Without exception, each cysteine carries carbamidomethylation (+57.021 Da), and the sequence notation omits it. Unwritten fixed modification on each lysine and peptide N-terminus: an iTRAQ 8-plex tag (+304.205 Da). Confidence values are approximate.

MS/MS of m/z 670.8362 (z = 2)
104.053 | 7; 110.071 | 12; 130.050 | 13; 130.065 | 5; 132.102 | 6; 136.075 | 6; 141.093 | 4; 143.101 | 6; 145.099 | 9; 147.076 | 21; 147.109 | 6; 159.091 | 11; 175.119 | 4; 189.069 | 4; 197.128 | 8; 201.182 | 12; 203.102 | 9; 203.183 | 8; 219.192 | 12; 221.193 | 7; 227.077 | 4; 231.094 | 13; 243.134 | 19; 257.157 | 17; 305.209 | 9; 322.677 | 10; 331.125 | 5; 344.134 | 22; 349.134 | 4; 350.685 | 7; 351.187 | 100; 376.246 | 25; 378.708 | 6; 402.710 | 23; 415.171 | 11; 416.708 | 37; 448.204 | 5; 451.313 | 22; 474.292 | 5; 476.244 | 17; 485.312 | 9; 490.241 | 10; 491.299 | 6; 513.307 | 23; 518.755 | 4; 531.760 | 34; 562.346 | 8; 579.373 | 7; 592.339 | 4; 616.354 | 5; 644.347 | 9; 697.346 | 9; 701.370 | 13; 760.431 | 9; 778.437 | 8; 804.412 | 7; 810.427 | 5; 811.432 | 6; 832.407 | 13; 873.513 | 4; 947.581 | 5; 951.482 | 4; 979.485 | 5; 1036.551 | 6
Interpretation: AHMGMFTEL
Confidence: 0.99
Alternative assignments: none found
Molecular formula: C52[13C]7H93N14[15N]O16S2 | Calculated mass: 1339.6571 Da | Mass error: +0.5 ppm | Explained intensity: 47% | Backbone bonds with an ion: 7 of 8 | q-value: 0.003 | Peptide ends: one end was not made by the enzyme
Fragment assignments: 132.102: y1, 376.246: b1, 513.307: b2, 644.347: b3, 701.370: b4, 351.187: b4 2+, 832.407: b5, 416.708: b5 2+, 979.485: b6, 490.241: b6 2+, 243.134: y2-H2O, 531.760: b7-H2O 2+, 485.312: a2, 616.354: a3, 804.412: a5, 951.482: a6, 189.069: int(MG), 104.053: Imm-M, 110.071: Imm-H, 305.209: cleaved tag

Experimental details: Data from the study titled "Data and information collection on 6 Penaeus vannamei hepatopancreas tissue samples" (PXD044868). The biological source of the sample is Penaeus vannamei. Digestion of the proteins employed trypsin. The instrument used was Q Exactive HF.